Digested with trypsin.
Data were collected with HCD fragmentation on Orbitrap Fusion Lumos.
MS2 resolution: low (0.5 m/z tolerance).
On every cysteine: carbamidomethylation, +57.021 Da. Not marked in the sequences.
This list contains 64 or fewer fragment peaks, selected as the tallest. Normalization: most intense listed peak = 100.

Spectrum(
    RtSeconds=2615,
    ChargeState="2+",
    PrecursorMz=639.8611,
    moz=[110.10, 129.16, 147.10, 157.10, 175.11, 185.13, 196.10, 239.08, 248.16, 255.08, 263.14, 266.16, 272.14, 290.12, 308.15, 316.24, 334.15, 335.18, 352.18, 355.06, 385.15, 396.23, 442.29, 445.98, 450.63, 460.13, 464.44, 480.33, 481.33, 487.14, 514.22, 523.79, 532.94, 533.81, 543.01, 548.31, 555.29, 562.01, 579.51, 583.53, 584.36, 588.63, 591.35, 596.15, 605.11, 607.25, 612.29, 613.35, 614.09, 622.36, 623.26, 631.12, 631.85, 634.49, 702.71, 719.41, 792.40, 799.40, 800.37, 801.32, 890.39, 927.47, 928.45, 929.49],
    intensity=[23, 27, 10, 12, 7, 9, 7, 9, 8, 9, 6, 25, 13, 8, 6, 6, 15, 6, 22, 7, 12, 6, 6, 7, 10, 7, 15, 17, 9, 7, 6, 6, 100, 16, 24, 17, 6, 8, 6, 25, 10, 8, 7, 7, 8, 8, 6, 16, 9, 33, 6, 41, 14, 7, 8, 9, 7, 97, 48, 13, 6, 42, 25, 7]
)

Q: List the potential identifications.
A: LTHKGEVEIPR
Conf.: very high

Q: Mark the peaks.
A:
  532.94 y9^2+
  799.40 y7
  800.37 y7 M+1
  927.47 y8
  631.12 parent-H2O^2+
  583.53 y10^2+
  928.45 y8 M+1
  110.10 immonium H
  352.18 b3
  480.33 b4
  613.35 y5
  464.44 y8^2+
  334.15 b3-H2O
  272.14 y2
  157.10 y1-H2O
  385.15 y3
  255.08 y2-NH3
  175.11 y1
  514.22 y4

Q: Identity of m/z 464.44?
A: The signal at m/z 464.44 corresponds to y8^2+, namely the last 8 residues (KGEVEIPR), charge 2+.